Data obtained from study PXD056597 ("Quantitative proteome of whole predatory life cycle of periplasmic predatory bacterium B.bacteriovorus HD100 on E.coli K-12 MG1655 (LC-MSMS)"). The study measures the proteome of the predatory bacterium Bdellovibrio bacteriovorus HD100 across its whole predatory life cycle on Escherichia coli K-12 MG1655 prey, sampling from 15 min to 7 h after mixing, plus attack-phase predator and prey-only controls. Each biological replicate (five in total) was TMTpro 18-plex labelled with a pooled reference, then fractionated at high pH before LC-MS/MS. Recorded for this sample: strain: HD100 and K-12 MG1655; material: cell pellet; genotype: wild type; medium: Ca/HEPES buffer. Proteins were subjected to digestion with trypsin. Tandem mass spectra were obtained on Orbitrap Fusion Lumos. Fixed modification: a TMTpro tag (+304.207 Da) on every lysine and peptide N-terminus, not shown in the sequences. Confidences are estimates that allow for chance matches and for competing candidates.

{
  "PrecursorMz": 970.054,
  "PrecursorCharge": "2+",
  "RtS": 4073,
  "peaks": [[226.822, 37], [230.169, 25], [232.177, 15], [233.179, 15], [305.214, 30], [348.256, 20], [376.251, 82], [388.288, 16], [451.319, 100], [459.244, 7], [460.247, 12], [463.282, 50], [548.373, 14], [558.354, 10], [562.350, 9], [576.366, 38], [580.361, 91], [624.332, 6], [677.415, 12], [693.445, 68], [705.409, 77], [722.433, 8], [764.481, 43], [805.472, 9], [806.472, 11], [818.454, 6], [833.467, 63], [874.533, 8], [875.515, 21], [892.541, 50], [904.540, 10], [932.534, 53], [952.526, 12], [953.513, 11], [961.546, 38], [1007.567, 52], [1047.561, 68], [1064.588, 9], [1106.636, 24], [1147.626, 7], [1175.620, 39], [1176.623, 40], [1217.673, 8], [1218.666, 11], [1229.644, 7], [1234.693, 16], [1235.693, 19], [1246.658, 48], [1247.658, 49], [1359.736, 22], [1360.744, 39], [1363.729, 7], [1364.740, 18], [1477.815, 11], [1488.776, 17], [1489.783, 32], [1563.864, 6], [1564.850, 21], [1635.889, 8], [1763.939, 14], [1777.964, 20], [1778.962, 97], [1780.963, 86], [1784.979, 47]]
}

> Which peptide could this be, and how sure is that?
ASLEQVDQAIEK, very high

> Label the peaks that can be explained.
305.21 tag ion; 348.26 a1; 376.25 b1; 451.32 y1; 463.28 b2; 548.37 a3; 558.35 b3-H2O; 562.35 y2-H2O; 576.37 b3; 580.36 y2; 677.42 a4; 693.45 y3; 705.41 b4; 764.48 y4; 805.47 a5; 833.47 b5; 874.53 y5-H2O; 875.52 y5-NH3; 892.54 y5; 904.54 a6; 932.53 b6; 961.55 p-NH3^2; 1007.57 y6; 1047.56 b7; 1106.64 y7; 1147.63 a8; 1175.62 b8; 1176.62 b8 iso1; 1217.67 y8-NH3; 1218.67 a9; 1234.69 y8; 1235.69 y8 iso1; 1246.66 b9; 1247.66 b9 iso1; 1359.74 b10; 1363.73 y9; 1488.78 b11; 1563.86 y11

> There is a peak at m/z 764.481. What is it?
The annotation at m/z 764.481 is y4, which stands for the last 4 residues (AIEK), charge 1+.

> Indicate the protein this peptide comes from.
Flagellin (B9G79_15400, A0A1Z3NBK6), residues 187 to 198 (not unique: other genes encoding it, 1).

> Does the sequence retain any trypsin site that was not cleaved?
The peptide contains none.